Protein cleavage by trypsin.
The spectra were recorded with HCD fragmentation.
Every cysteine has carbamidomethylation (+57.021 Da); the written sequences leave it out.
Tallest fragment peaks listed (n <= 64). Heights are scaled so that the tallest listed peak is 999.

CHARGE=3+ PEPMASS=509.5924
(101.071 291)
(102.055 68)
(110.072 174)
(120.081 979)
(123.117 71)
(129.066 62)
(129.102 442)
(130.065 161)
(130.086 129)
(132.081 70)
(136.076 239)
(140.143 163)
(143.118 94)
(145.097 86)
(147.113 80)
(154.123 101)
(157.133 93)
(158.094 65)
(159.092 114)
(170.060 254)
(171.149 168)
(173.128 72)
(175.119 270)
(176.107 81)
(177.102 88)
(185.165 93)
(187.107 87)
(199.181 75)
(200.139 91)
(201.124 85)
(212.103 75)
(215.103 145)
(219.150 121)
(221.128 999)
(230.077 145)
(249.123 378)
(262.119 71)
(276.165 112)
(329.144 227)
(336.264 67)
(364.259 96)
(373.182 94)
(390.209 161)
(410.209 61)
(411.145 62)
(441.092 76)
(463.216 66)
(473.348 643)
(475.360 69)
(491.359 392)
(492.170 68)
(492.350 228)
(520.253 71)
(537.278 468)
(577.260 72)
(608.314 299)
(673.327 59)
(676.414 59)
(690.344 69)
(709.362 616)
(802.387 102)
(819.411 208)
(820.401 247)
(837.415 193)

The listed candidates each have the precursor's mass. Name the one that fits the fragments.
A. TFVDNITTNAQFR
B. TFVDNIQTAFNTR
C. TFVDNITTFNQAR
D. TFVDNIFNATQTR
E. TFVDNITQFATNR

B, i.e. TFVDNIQTAFNTR. The matched b and y ions number 6 for A, 11 for B, 6 for C, 7 for D and 8 for E.

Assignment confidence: 0.99
Peak labels: 101.071 is immonium Q; 120.081 is immonium F; 158.094 is y1-NH3; 175.119 is y1; 187.107 is int. VD-CO; 215.103 is int. VD; 221.128 is a2; 230.077 is int. DN; 249.123 is b2; 262.119 is int. FN; 276.165 is y2; 329.144 is int. VDN; 373.182 is y3-NH3; 390.209 is y3; 410.209 is y7-H2O++; 463.216 is b4; 520.253 is y4-NH3; 537.278 is y4; 577.260 is b5; 608.314 is y5; 690.344 is b6; 709.362 is y6; 819.411 is y7-H2O; 820.401 is y7-NH3; 837.415 is y7